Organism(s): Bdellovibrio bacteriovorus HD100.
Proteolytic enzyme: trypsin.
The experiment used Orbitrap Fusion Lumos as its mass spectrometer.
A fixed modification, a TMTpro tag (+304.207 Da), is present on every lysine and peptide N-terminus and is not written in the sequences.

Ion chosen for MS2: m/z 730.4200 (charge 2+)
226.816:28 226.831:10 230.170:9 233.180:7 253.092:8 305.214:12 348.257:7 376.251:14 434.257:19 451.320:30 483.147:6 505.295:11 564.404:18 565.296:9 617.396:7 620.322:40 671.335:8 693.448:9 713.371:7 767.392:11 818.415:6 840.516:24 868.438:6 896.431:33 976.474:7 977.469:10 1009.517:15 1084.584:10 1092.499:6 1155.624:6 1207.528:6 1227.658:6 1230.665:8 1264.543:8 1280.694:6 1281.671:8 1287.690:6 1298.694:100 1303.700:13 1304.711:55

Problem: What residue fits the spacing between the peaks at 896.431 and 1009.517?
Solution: The peaks are 113.086 apart, matching leucine or isoleucine (L/I) with residue mass 113.084.

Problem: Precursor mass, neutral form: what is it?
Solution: In daltons, 1458.825, from (m/z − 1.00728) × 2.

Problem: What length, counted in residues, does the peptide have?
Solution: The peptide has 7 residues.

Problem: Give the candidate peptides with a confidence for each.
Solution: AEDFELK
Chance of being right: 99%
Other candidates: none found

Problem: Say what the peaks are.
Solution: tag ion (305.214), a1 (348.257), b1 (376.251), y1 (451.320), b2 (505.295), y2 (564.404), b3 (620.322), y3 (693.448), b4 (767.392), y4 (840.516), a5 (868.438), b5 (896.431), b6 (1009.517), y6 (1084.584)